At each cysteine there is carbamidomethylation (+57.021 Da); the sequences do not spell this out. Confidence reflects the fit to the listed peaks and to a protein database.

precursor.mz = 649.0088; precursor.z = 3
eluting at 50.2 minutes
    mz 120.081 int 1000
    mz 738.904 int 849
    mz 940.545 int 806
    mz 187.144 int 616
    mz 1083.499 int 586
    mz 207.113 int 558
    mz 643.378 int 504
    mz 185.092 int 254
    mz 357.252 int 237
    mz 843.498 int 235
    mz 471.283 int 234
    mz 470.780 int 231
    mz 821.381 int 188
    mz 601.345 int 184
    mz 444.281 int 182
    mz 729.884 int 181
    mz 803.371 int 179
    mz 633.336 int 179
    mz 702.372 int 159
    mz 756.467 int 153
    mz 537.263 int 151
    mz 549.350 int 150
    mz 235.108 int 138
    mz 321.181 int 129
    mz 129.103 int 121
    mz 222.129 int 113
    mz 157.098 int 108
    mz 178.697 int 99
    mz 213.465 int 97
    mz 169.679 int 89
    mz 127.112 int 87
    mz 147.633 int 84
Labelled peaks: 357.252 (y3) | 444.281 (y4) | 643.378 (y6) | 756.467 (y7) | 843.498 (y8) | 940.545 (y9) | 470.780 (y9(2+)) | 738.904 (y15(2+)) | 235.108 (b2) | 821.381 (b8) | 129.103 (y1-18) | 633.336 (y13-17(2+)) | 803.371 (b8-18) | 207.113 (a2) | 157.098 (int. SP-28) | 185.092 (int. SP) | 537.263 (int. PPTGPS) | 120.081 (immonium F) | 471.283 (y9(2+) isotope)
Plausible peptides:
* FSFSPPTGPSPSLAQSPLK (99%)
Calculated mass: 1943.9993 Da
Mass error: +2.7 ppm
Intensity explained: 71%
Species: Homo sapiens
Observed mass: 1944.005 Da
Order not shown by the fragments: F1-S2, F3-S4, P5-G8, P9-S10, A14-Q15, P17-K19

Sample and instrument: The sample under study is from Homo sapiens. The data were collected using HCD fragmentation.